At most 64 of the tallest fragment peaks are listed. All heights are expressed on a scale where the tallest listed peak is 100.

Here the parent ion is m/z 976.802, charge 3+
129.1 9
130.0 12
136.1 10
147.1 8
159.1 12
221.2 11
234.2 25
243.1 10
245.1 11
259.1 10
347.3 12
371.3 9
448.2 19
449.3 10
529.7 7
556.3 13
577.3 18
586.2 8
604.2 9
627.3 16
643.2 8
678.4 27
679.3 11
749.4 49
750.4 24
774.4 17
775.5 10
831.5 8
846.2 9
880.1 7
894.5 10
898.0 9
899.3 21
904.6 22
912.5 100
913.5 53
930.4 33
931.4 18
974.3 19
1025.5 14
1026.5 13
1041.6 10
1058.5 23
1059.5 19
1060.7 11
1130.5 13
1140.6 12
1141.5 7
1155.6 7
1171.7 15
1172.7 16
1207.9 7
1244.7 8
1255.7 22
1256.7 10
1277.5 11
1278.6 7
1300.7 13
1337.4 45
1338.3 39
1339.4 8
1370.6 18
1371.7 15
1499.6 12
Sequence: LGISGQAFGVGALEEEDDDIYATETLSK, confident, 99%
Chemical formula: C127H198N30O49
Theoretical neutral mass: 2927.3924 Da
Explained intensity: 64%
Protein match: G patch domain-containing protein 1 (Gpatch1, Q9DBM1)
Taxon: Mus musculus
Precursor neutral mass: 2927.384 Da
Order taken from the database: L1-S4, G5-Q6, G11-A12
What each peak is:
- y1-H2O, 129.1
- y1-NH3, 130.0
- Imm-Y, 136.1
- y1, 147.1
- y2, 234.2
- y3, 347.3
- b4, 371.3
- y4, 448.2
- b12++, 529.7
- b6, 556.3
- y5, 577.3
- b7, 627.3
- y6, 678.4
- y6 isotope, 679.3
- y7, 749.4
- y7 isotope, 750.4
- b8, 774.4
- b8 isotope, 775.5
- b9, 831.5
- y8, 912.5
- y8 isotope, 913.5
- b10, 930.4
- b10 isotope, 931.4
- y9, 1025.5
- b12, 1058.5
- b12 isotope, 1059.5
- y10, 1140.6
- y10 isotope, 1141.5
- b13, 1171.7
- y11, 1255.7
- y11 isotope, 1256.7
- b14, 1300.7
- y12, 1370.6
- y12 isotope, 1371.7
- y13, 1499.6

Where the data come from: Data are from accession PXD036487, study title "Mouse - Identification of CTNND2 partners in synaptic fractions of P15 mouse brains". Sample from Mus musculus. Conditions of this sample: strain: Swiss; material: brain synaptic membrane fraction; time: postnatal day 15. The enzyme used for digestion was trypsin. Run on Orbitrap Fusion, fragmented with HCD. Expect fragment mass errors of up to 0.5 m/z.